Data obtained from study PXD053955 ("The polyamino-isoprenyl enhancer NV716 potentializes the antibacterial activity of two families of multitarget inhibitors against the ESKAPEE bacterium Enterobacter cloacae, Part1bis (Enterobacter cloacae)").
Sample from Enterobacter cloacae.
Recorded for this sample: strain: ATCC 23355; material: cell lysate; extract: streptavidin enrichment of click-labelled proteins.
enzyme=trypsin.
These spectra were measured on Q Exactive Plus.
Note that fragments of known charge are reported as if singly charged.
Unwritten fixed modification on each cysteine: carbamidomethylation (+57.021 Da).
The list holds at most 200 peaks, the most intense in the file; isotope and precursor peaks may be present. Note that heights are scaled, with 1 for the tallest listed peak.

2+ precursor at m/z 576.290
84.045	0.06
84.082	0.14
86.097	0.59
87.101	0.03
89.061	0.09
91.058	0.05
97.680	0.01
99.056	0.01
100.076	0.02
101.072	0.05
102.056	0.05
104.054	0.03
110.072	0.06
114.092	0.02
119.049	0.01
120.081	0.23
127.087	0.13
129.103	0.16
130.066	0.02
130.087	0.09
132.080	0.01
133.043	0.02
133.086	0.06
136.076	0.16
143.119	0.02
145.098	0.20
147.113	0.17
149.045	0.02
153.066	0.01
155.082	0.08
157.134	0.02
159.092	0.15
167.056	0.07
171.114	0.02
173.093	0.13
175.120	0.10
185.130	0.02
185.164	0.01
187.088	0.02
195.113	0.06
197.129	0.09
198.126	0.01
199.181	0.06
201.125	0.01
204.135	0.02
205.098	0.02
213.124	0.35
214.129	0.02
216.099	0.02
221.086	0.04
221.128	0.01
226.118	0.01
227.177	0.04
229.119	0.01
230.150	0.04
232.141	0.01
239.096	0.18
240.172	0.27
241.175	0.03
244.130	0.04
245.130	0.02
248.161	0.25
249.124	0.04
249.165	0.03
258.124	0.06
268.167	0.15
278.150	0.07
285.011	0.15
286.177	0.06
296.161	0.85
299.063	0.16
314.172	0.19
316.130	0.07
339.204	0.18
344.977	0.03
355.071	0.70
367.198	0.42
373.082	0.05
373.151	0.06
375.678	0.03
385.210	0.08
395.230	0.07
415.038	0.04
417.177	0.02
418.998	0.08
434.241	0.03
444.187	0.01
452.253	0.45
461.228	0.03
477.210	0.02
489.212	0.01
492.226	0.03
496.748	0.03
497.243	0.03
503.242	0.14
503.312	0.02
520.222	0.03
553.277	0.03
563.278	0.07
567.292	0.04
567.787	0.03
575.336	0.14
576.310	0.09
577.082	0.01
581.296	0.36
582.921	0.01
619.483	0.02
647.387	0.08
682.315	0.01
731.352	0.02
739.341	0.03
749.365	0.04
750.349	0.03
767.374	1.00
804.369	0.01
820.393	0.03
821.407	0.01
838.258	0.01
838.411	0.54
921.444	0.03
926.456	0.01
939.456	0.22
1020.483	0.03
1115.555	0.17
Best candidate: [Formyl]-LATAWEGFTK
Assignment confidence: 80%
Annotation: y(6) 767.374 | b(3)-18 296.161 | imm(L/I) 86.097 | y(7) 838.411 | y(4) 452.253 | b(4)-18 367.198 | y(5) 581.296 | b(2) 213.124 | y(2) 248.161 | imm(F) 120.081 | y(8) 939.456 | int. AT-28 145.098 | b(3) 314.172 | y(1) 147.113 | y(1)-18 129.103 | imm(W) 159.092 | imm(K-17) 84.082 | int. AT 173.093 | y(1)-17 130.087 | b(4) 385.210 | int. AT-18 155.082 | int. WE 316.130 | y(3) 395.230 | int. WEG 373.151 | b(2)-18 195.113 | imm(E-18) 84.045 | a(3) 286.177 | int. AW 258.124 | imm(E) 102.056 | precursor-18(2+) 567.292 | y(2)-18 230.150 | y(6)-18 749.365 | int. ATA 244.130 | int. FT 249.124 | imm(L/I) M+1 87.101 | y(9)-18(2+) 496.748 | y(2) M+1 249.165 | b(5)-18 553.277 | b(7)-18 739.341 | y(4)-18 434.241 | y(6)-17 750.349 | int. WEGF 520.222 | y(7)-18 820.393 | y(8)-18(2+) 461.228 | y(6)-17(2+) 375.678 | y(8)-18 921.444 | y(9)-17(2+) 497.243 | int. GF 205.098 | a(2) 185.130 | b(2) M+1 214.129 | a(1) 114.092 | int. AWEG 444.187 | b(6)-18 682.315 | int. FT-28 221.128 | int. ATA-18 226.118